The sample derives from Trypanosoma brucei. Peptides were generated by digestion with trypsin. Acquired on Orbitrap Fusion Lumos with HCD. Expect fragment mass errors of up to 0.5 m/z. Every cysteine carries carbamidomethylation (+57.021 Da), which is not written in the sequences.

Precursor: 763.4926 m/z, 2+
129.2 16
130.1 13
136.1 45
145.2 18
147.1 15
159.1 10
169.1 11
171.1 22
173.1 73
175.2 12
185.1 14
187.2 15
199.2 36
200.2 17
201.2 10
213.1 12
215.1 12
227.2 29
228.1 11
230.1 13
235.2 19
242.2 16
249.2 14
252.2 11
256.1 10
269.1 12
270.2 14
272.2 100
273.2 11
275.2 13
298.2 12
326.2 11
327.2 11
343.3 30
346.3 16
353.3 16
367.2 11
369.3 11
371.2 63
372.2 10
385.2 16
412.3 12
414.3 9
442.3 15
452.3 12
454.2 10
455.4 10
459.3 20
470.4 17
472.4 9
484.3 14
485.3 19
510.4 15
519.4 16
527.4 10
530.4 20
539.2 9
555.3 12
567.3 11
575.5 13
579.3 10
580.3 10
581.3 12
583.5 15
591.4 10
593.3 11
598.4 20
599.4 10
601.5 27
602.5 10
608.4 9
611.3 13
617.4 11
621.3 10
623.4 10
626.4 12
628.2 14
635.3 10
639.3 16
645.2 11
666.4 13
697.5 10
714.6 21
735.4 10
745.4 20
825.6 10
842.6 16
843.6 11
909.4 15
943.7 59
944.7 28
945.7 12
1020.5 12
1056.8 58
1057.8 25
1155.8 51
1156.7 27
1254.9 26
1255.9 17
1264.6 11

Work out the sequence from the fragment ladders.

The precursor at m/z 763.4926 with charge 2+ has a neutral mass of 1524.971 Da.

From a start of water plus a proton (19.018), the y ions read from the C-terminal end:
y1 147.1: +128.1 = K/Q
y2 275.2: +128.1 = K/Q
y3 346.3: +71.1 = A
y4 459.3: +113.0 = L/I
y5 530.4: +71.1 = A
y6 601.5: +71.1 = A
y7 714.6: +113.1 = L/I
y8 842.6: +128.0 = K/Q
y9 943.7: +101.1 = T
y10 1056.8: +113.1 = L/I
y11 1155.8: +99.0 = V
y12 1254.9: +99.1 = V
From the end of the y ladder to the whole peptide (MH+): 271.1 = a gap that may be D + R (this step gives no order)

b ions: N-terminus first, starting mass one proton (1.007):
b2 173.1: +172.1 = a gap that may be A + T, or D + G (this step gives no order)
b3 272.2: +99.1 = V
b4 371.2: +99.0 = V
b5 470.4: +99.2 = V
b6 583.5: +113.1 = L/I

Result: (172.1 Da)VVVLT(K/Q)LAALA(K/Q)(K/Q), incomplete where a mass is shown. Each L may be isoleucine.

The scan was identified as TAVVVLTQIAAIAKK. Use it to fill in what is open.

172.1 Da is TA, whose residues add up to 172.085.
The peptide's calculated mass is 1524.960 Da.

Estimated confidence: 0.99
Labelled peaks: {"a2+": 145.2, "y1+": 147.1, "b2+": 173.1, "b3+": 272.2, "y2+": 275.2, "a4+": 343.3, "y3+": 346.3, "b4-H2O+": 353.3, "b4+": 371.2, "b4+ isotope": 372.2, "a5+ or y4-NH3+": 442.3, "b5-H2O+": 452.3, "y4+": 459.3, "b5+": 470.4, "y9++": 472.4, "y5+": 530.4, "b6+": 583.5, "y6+": 601.5, "y6+ isotope": 602.5, "y7+": 714.6, "y8-NH3+": 825.6, "y8+": 842.6, "y8+ isotope": 843.6, "y9+": 943.7, "y9+ isotope": 944.7, "y10+": 1056.8, "y10+ isotope": 1057.8, "y11+": 1155.8, "y11+ isotope": 1156.7, "y12+": 1254.9, "y12+ isotope": 1255.9}